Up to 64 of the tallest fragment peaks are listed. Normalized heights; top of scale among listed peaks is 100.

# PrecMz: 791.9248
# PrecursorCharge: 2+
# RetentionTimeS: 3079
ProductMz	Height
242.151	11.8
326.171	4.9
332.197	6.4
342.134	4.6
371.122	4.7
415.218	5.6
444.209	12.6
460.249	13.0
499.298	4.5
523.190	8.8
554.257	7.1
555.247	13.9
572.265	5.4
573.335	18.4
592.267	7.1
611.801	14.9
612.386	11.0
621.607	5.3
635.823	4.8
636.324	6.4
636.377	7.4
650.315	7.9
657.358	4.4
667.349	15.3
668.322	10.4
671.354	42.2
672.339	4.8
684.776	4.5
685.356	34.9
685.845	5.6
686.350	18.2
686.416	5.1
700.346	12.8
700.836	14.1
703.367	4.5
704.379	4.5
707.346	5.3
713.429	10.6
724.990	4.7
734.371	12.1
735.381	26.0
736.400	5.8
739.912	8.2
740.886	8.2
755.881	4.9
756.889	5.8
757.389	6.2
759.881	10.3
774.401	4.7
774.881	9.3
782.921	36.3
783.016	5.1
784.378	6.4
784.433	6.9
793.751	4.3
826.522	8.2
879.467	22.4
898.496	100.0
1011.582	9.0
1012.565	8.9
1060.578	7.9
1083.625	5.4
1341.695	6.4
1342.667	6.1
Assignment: LQSN[+0.9840]GALPDILQQGK
ID confidence: 98%
Chemical formula: C68H115N19O24
Precursor mass error: -0.8 ppm
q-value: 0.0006
Residues the ladder does not order: S3-N4, G5-A6, P8-D9, Q13-K15
Peak labels: 332.20 = y3 | 460.25 = y4 | 573.34 = y5 | 686.42 = y6 | 898.50 = y8 | 1011.58 = y9 | 1341.70 = y13 | 671.35 = y13^2 | 735.38 = y14^2 | 242.15 = b2 | 444.21 = b4 | 572.27 = b6 | 685.36 = b7 | 784.43 = y7-NH3 | 554.26 = b6-H2O | 555.25 = b6-NH3 | 667.35 = b7-H2O | 668.32 = b7-NH3 | 657.36 = a7 | 782.92 = precursor-H2O^2 | 326.17 = internal-LPD

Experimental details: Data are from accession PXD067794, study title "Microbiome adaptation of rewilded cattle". The material is from Bos taurus. The sample: material: feces; setting: rewilded free-ranging herd, forest and coastal foraging; extract: microbial cell protein, in-gel tryptic digest. Digestion protease: trypsin. Instrument | timsTOF Pro.